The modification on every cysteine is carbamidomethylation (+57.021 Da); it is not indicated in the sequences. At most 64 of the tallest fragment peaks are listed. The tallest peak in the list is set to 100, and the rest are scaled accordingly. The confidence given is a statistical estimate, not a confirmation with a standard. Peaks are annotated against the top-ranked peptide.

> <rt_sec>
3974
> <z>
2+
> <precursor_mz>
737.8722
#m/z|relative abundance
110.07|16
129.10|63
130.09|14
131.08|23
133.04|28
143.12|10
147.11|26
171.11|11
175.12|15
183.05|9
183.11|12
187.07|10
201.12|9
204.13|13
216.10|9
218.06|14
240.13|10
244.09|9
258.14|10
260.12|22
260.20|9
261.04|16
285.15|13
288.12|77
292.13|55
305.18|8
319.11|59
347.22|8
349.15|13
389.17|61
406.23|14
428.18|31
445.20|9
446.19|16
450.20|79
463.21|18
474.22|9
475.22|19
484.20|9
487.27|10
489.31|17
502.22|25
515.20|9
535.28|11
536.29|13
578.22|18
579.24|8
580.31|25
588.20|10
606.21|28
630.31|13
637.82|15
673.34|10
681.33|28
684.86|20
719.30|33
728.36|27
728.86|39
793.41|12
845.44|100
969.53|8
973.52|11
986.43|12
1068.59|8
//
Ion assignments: y1 at 147.11 | y2 at 260.20 | y3 at 347.22 | y5 at 489.31 | y9 at 845.44 | y10 at 973.52 | y10^2 at 487.27 | y12^2 at 580.31 | y13^2 at 637.82 | y14^2 at 681.33 | b2 at 201.12 | b5 at 502.22 | b6 at 630.31 | b10 at 986.43 | y1-H2O at 129.10 | y1-NH3 at 130.09 | y7-H2O at 673.34 | b2-H2O at 183.11 | b5-H2O at 484.20 | a5 at 474.22 | precursor-H2O^2 at 728.86 | int. PGSDA at 428.18
Call: LSDGEKPGSDAASLK [99%]
Error: -0.9 ppm
Matched intensity: 36%
Bond coverage: 9 of 14
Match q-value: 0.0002

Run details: Conditions of this sample: organism: Synechococcus; treatment: cyanophage infection. Digestion was done with trypsin. The mass spectrometer used was Q Exactive, with HCD as the fragmentation method.